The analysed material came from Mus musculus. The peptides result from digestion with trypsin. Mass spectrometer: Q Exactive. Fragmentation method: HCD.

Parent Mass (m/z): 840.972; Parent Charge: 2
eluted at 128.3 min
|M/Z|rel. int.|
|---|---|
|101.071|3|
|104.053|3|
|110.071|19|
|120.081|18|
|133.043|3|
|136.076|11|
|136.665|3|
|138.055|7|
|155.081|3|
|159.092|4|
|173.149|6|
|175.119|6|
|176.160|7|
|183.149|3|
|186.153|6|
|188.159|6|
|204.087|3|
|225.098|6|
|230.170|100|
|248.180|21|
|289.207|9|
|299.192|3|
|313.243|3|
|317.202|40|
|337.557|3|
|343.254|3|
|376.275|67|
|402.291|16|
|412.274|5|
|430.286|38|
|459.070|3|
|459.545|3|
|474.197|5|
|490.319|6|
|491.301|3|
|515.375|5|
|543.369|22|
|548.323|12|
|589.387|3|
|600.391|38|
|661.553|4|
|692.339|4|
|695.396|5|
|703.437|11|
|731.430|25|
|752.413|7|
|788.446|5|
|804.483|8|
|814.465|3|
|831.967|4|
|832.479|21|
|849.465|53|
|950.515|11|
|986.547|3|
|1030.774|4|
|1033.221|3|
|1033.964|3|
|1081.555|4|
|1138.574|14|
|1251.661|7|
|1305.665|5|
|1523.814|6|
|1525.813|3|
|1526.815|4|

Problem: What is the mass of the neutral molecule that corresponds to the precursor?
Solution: It comes to 1679.929 Da, via (m/z − 1.00728) × 2.

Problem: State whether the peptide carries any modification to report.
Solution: Yes. On the peptide: a TMT 6/10/11-plex tag on the N-terminus and a TMT 6/10/11-plex tag on K12.

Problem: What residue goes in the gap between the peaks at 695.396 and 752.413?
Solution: The distance between the peaks is 57.017, which fits the residue mass of glycine (G), 57.021.

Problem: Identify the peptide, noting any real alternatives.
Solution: [TMT6plex]-SILGMTPGFGDK[TMT6plex] (near certain, 99%)

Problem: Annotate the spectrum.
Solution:
imm. M: 104.053
imm. F: 120.081
int(PG): 155.081
whole tag: 230.170
a1: 289.207
b1: 317.202
y1: 376.275
a2: 402.291
b2-H2O: 412.274
b2: 430.286
int(PGFGD): 474.197
y2: 491.301
a3: 515.375
b3: 543.369
y3: 548.323
b4: 600.391
y4: 695.396
a5: 703.437
b5: 731.430
y5: 752.413
a6: 804.483
b6-H2O: 814.465
precursor-H2O++: 831.967
b6: 832.479
y6: 849.465
y7: 950.515
b8: 986.547
y8: 1081.555
y9: 1138.574
y10: 1251.661
b11: 1305.665